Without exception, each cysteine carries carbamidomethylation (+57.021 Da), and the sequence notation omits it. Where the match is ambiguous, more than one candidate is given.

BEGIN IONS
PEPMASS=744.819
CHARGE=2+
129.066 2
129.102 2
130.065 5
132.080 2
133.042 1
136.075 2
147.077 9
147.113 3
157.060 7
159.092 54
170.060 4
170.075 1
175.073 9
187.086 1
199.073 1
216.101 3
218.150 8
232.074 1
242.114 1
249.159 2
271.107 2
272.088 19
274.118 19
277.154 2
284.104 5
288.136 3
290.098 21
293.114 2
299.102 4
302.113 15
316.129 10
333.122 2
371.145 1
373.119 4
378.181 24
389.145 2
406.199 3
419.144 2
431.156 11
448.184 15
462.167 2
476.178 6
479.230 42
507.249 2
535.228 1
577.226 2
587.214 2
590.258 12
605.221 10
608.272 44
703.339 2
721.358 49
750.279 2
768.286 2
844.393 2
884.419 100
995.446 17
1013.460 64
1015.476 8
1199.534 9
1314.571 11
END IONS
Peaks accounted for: 147.11 y1, 218.15 y2, 378.18 y3, 479.23 y4, 608.27 y5, 721.36 y6, 884.42 y7, 1013.46 y8, 1199.53 y9, 1314.57 y10, 175.07 b2, 290.10 b3, 476.18 b4, 605.22 b5, 768.29 b6, 129.10 y1-18, 590.26 y5-18, 703.34 y6-18, 995.45 y8-18, 157.06 b2-18, 272.09 b3-18, 587.21 b5-18, 750.28 b6-18, 147.08 a2, 448.18 a4, 577.23 a5, 232.07 int(CA), 249.16 int(YI-28), 274.12 int(DW-28), 277.15 int(YI), 288.14 int(WE-28), 293.11 int(EY), 302.11 int(DW), 316.13 int(WE), 333.12 int(TCA), 389.15 int(SDW), 406.20 int(EYI), 431.16 int(DWE), 462.17 int(ETCA), 507.25 int(YIET), 133.04 imm C(cam), 136.08 imm Y, 159.09 imm W
Top candidate: SSDWEYIETCAK (99%)
Modifications: only the fixed ones
Monoisotopic mass: 1487.6239 Da
Share of listed intensity explained: 93%
Backbone bonds with an ion: 10 of 11
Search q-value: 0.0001
Protein match: tRNA-dihydrouridine(47) synthase [NAD(P)(+)] (LOC113501001, A0A7E5WAS4)
Protein positions: 425-436
Organism: Trichoplusia ni
Precursor neutral mass: 1487.623 Da

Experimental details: The study's record names Spodoptera frugiperda and Trichoplusia ni. Recorded for this sample: strain: High Five; material: cells; extract: tryptic peptides, high pH reversed-phase prefractionated; method: MaxQuant Andromeda peak list, HCD FTMS. The protease used was trypsin. Charge deconvolution was applied to those fragments whose charge was readable.